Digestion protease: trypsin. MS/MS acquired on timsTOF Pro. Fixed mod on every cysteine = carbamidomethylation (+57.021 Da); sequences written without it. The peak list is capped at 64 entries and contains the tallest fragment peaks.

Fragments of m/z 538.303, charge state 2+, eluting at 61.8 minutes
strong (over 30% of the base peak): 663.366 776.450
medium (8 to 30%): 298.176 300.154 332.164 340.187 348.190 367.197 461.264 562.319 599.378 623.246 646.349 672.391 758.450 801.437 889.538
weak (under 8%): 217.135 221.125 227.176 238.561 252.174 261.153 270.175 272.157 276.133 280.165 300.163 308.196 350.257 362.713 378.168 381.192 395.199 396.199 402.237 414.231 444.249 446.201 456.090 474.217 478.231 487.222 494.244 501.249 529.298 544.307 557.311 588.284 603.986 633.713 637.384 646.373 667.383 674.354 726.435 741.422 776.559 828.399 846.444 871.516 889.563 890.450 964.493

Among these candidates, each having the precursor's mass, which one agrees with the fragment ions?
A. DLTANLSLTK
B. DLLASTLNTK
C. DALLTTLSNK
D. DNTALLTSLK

C, peptide DALLTTLSNK.

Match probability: 0.99
Peak assignments: 227.176 = int(LL) | 261.153 = y2 | 272.157 = a3 | 300.154 = b3 | 348.190 = y3 | 444.249 = y4-NH3 | 461.264 = y4 | 529.298 = precursor-H2O^2+ | 544.307 = y5-H2O | 562.319 = y5 | 646.349 = y6-NH3 | 663.366 = y6 | 758.450 = y7-H2O | 776.450 = y7 | 871.516 = y8-H2O | 889.538 = y8